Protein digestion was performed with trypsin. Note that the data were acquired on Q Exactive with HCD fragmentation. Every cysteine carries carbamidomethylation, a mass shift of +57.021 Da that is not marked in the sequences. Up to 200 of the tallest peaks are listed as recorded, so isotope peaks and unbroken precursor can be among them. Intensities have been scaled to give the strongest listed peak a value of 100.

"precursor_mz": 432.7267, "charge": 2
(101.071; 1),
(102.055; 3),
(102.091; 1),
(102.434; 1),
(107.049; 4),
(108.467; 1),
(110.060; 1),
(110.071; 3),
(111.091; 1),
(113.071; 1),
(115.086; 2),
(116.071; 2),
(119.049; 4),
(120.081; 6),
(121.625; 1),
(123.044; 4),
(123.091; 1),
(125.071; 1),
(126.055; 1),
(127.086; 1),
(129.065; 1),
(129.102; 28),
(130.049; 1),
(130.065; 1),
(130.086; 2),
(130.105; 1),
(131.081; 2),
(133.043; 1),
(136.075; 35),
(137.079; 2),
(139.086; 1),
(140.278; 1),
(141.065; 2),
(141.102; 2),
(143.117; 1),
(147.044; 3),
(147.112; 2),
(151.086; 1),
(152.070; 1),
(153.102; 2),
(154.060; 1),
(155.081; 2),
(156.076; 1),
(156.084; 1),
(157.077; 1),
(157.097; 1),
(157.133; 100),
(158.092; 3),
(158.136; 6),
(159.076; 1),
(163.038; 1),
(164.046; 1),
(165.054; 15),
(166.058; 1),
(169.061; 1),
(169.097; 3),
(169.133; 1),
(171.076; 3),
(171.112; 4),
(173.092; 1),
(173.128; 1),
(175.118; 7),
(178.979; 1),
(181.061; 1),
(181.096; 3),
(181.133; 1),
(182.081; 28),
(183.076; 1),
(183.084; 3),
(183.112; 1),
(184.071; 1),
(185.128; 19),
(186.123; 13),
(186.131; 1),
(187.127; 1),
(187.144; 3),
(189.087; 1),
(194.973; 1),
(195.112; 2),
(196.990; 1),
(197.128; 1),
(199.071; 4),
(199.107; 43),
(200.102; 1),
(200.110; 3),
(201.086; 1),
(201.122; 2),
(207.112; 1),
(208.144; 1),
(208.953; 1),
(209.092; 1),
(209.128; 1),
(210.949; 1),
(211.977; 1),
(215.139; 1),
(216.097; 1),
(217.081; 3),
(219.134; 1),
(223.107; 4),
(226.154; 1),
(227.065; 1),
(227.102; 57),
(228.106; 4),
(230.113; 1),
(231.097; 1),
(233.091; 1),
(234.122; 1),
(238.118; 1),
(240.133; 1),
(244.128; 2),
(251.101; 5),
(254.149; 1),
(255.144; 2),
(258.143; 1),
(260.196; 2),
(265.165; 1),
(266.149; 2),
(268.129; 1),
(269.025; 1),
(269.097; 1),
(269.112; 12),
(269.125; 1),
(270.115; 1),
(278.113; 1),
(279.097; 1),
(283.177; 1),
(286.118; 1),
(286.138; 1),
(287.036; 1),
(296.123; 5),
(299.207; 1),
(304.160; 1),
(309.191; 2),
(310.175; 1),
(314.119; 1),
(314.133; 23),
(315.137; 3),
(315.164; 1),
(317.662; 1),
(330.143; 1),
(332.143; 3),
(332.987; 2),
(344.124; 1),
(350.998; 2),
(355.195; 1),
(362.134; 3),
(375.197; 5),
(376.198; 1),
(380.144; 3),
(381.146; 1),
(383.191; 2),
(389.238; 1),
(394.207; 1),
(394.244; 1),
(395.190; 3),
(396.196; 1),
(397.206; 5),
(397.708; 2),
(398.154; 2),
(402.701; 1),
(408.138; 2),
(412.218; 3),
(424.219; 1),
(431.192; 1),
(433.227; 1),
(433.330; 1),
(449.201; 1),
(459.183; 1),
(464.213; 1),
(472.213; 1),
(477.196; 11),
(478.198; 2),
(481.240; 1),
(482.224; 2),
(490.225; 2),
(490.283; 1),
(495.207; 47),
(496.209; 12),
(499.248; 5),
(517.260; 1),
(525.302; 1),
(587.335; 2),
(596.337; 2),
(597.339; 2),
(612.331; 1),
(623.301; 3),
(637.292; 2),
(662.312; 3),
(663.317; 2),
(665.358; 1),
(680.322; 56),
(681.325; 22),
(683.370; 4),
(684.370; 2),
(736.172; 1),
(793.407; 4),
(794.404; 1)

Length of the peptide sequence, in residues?
The peptide is 8 residues long.

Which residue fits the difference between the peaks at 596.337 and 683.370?
The spacing comes out at 87.033. That corresponds to serine (S), residue mass 87.032.

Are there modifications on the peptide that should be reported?
No modification to report.

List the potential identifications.
ALGKPESY
Assignment confidence: 0.99
Alternatives: none in contention

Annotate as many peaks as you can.
102.06 = immonium E | 136.08 = immonium Y | 137.08 = immonium Y+i | 143.12 = int. LG-CO | 157.13 = a2 | 158.14 = a2+i | 171.11 = int. LG | 182.08 = y1 | 183.08 = y1+i | 185.13 = b2 | 186.12 = int. GK | 186.13 = b2+i | 187.13 = int. GK+i | 189.09 = int. ES-CO | 199.07 = int. ES-H2O | 199.11 = int. PE-CO | 200.11 = int. PE-CO+i | 209.09 = int. PE-H2O | 217.08 = int. ES | 226.15 = int. KP | 227.10 = int. PE | 228.11 = int. PE+i | 251.10 = y2-H2O | 269.11 = y2 | 270.12 = y2+i | 283.18 = int. GKP | 296.12 = int. PES-H2O | 299.21 = int. LGK | 314.13 = int. PES | 315.14 = int. PES+i | 355.20 = int. KPE | 380.14 = y3-H2O | 381.15 = y3-H2O+i | 397.21 = y7^2 | 397.71 = y7^2+i | 398.15 = y3 | 412.22 = int. GKPE | 477.20 = y4-H2O | 478.20 = y4-H2O+i | 495.21 = y4 | 496.21 = y4+i | 596.34 = b6 | 623.30 = y5 | 662.31 = y6-H2O | 663.32 = y6-H2O+i | 665.36 = b7-H2O | 680.32 = y6 | 681.33 = y6+i | 683.37 = b7 | 684.37 = b7+i | 793.41 = y7 | 794.40 = y7+i

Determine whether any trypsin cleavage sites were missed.
Zero.

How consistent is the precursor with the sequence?
By calculation the m/z is 432.7267, which means an error of 0.0 ppm.

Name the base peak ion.
That peak, m/z 157.133, is a2: the first 2 residues (AL), charge 1+, minus CO.

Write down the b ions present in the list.
b2, b6 and b7.